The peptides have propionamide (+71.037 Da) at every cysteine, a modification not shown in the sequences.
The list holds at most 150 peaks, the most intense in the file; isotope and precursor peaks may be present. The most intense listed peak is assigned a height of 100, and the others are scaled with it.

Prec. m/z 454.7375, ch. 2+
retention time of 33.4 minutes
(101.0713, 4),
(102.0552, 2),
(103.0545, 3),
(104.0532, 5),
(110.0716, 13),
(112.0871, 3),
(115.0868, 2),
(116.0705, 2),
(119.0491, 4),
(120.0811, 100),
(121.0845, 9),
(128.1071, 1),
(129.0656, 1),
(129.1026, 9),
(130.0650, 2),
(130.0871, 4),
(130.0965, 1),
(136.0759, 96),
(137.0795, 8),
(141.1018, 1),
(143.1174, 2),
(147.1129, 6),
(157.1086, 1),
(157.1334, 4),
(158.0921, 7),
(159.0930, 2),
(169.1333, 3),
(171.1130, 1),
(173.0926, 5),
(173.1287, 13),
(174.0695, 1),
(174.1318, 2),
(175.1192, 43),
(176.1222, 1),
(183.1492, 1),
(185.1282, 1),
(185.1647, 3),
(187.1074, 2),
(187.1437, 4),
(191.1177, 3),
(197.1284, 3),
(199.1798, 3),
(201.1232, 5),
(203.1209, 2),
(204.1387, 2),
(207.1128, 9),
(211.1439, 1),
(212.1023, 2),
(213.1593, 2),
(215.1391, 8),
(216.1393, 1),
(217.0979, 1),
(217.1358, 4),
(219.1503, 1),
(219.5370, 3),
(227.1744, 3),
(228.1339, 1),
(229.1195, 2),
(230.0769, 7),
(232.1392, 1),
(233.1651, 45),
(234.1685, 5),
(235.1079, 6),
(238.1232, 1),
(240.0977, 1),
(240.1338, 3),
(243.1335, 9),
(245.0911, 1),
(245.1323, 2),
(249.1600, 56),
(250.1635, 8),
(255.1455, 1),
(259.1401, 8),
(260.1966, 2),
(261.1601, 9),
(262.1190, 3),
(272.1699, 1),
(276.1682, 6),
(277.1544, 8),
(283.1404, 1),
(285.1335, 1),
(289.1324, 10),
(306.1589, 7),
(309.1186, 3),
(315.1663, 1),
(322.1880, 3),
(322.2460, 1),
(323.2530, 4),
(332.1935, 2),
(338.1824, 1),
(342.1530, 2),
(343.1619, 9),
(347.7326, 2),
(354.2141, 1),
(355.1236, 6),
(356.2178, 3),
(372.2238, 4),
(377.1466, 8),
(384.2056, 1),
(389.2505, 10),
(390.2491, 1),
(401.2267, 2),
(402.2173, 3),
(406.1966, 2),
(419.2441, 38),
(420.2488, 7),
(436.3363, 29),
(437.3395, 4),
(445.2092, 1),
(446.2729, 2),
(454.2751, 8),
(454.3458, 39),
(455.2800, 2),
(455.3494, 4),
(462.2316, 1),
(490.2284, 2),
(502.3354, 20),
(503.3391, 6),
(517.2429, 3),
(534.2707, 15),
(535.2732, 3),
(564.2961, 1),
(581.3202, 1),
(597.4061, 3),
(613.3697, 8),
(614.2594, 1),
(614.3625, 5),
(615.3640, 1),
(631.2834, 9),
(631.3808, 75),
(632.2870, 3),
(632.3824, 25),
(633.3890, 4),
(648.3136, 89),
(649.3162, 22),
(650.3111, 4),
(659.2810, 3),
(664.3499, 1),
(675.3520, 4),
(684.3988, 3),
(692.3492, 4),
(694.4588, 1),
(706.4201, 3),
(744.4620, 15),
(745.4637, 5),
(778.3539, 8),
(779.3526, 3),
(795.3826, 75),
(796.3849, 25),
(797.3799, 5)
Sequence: IFNDLMR
Match probability: 0.50
Could also be: IFNDIMR, 0.50
Observed mass: 907.460 Da
Assignments under the best match:
y1 +R 175.1192
y2 +M 306.1589
y3 +L 419.2441
y4 +D 534.2707
y5 +N 648.3136
y6 +F 795.3826
b2 +IF 261.1601
b4 +ND 490.2284
y1-H2O 157.1086
y1-NH3 158.0921
y2-NH3 289.1324
y3-NH3 402.2173
y4-NH3 517.2429
y5-NH3 631.2834
y6-NH3 778.3539
a2 233.1651
a4 462.2316
DL-CO internal 201.1232
LM-CO internal 217.1358
DL internal 229.1195
ND internal 230.0769
LM internal 245.1323
FN internal 262.1190
NDL internal 343.1619
FND internal 377.1466
Imm-M 104.0532
Imm-R-NH3 112.0871
Imm-F 120.0811
Imm-F iso1 121.0845
y1 iso1 176.1222
a2 iso1 234.1685
y3 iso1 420.2488
y4 iso1 535.2732
y5-NH3 iso1 632.2870
y5 iso1 649.3162
y6-NH3 iso1 779.3526
y6 iso1 796.3849

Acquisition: Protein digestion was performed with trypsin. The mass spectrometer was Q Exactive.